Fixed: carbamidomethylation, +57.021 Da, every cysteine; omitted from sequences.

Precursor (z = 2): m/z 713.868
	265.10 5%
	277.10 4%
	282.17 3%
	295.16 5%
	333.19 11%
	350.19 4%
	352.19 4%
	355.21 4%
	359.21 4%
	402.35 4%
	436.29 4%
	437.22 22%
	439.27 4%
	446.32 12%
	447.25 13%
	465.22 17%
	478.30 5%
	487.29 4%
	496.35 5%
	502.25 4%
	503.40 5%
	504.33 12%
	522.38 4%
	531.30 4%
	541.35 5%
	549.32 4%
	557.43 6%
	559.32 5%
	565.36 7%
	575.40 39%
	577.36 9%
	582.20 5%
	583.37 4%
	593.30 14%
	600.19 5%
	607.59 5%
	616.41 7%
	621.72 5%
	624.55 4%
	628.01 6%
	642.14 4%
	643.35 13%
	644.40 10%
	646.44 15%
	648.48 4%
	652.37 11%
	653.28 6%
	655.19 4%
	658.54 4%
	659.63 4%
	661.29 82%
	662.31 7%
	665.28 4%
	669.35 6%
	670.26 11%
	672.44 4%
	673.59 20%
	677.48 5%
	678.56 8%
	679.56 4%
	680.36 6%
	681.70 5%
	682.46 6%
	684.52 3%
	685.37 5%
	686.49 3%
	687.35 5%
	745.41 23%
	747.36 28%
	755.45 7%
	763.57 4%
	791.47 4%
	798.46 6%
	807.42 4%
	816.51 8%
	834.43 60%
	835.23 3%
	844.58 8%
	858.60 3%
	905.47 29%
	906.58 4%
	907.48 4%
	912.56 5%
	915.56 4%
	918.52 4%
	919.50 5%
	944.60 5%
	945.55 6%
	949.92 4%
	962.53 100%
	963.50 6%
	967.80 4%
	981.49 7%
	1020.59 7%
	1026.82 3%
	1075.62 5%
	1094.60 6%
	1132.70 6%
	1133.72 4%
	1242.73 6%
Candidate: S[Dehydrated]PQGLGASTAEISAR 0.60
Precursor neutral mass: 1425.721 Da
Peak labels: [(962.53, "y10"), (834.43, "y8"), (575.40, "y5"), (905.47, "y9"), (747.36, "y7"), (437.22, "a5"), (465.22, "b5"), (646.44, "y6"), (593.30, "b7"), (447.25, "b5-H2O"), (446.32, "y4"), (504.33, "b6-H2O"), (652.37, "a8"), (333.19, "y3"), (816.51, "y8-H2O"), (981.49, "b11"), (680.36, "b8"), (1094.60, "b12"), (1242.73, "y13-H2O"), (295.16, "b3"), (1075.62, "y11"), (352.19, "b4"), (906.58, "y9 isotope"), (277.10, "b3-H2O"), (522.38, "b6")]

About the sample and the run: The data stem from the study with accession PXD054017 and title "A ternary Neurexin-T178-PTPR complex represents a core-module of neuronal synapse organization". Species listed for the study: Mus musculus and Rattus norvegicus. Sample conditions: material: brain membrane fraction; treatment: affinity purification with anti-NRX1-3; method: Orbitrap Elite, CID top10. Protein digestion was performed with trypsin. Low-resolution MS/MS; allow 0.5 m/z on fragment masses.